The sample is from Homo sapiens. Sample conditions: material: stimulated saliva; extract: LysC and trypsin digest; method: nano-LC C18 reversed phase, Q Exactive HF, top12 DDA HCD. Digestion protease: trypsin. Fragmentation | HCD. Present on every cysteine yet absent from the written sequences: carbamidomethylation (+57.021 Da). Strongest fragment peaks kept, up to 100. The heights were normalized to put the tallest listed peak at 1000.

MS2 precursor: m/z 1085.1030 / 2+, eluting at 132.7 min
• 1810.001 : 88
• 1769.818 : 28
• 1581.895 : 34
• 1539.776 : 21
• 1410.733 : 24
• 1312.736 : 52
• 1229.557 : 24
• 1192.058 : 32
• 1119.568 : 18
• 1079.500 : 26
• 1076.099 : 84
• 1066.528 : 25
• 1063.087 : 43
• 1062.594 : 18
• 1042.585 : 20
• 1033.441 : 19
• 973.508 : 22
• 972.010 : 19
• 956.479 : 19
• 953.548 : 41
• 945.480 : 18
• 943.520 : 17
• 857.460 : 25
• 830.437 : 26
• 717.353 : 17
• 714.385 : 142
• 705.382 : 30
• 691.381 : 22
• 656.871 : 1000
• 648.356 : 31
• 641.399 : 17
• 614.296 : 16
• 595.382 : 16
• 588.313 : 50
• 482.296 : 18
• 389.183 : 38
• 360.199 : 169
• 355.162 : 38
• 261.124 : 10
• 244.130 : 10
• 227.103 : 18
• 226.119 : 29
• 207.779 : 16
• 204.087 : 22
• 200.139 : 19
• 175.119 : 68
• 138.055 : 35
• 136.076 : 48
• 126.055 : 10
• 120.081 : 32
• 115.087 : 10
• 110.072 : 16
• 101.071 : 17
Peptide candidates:
1. ILTATIEN[+0.9840]NRVILEIDNAR (prob. 99%)
PTMs: deamidation on N8
Monoisotopic mass: 2168.1801 Da
Mass error: +5.2 ppm
Protein: Keratin, type I cytoskeletal 13 (KRT13, P13646)
Location: 166-184
Organism: Homo sapiens
Order taken from the database: T3-E7, N9-R10, I15-D16, N17-A18
Labelled peaks: 175.119 y1, 360.199 y3, 482.296 b5-H2O, 588.313 y5, 595.382 b6-H2O, 648.356 y11-NH3 2+, 656.871 y11 2+, 705.382 y12-H2O 2+, 714.385 y12 2+, 717.353 y6, 830.437 y7, 857.460 b8, 943.520 y8, 972.010 y17 2+, 1042.585 y9, 1076.099 parent-H2O 2+, 1312.736 y11, 1410.733 y12-NH3, 1539.776 y13-NH3, 1581.895 b14, 1810.001 b16